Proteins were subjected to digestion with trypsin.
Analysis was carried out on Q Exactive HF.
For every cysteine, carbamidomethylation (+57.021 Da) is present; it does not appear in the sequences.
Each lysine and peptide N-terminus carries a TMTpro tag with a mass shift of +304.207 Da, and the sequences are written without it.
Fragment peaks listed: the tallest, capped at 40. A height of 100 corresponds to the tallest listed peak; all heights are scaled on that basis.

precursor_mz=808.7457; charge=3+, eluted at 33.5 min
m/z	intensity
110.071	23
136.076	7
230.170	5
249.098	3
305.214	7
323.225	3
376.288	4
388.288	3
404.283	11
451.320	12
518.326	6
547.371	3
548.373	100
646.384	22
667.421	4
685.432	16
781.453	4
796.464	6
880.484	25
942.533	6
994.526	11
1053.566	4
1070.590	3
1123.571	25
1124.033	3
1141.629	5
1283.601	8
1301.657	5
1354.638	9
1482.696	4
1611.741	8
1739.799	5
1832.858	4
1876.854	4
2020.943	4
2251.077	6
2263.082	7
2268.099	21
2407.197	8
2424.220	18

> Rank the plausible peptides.
VNQYANECAQEQHPK
Confidence: firm, 99%
Lower-ranked matches: none close

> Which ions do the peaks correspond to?
H immonium (110.071); Y immonium (136.076); tag ion (305.214); a1 (376.288); b1 (404.283); y1 (451.320); b2 (518.326); y2 (548.373); b3 (646.384); y3-H2O (667.421); y3 (685.432); y4-NH3 (796.464); b5 (880.484); y5 (942.533); b6 (994.526); y6-NH3 (1053.566); y6 (1070.590); b7 (1123.571); y7 (1141.629); b8 (1283.601); y8 (1301.657); b9 (1354.638); b10 (1482.696); b11 (1611.741); b12 (1739.799); b13 (1876.854); y14 (2020.943); precursor (2424.220)

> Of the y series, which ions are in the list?
y1, y2, y3, y5, y6, y7, y8 and y14.

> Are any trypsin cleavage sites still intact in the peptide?
No missed cleavages.

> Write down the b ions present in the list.
b1, b2, b3, b5, b6, b7, b8, b9, b10, b11, b12 and b13.

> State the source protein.
Spectrin alpha chain, erythrocytic 1 (Spta1, D4A678), residues 215 to 229.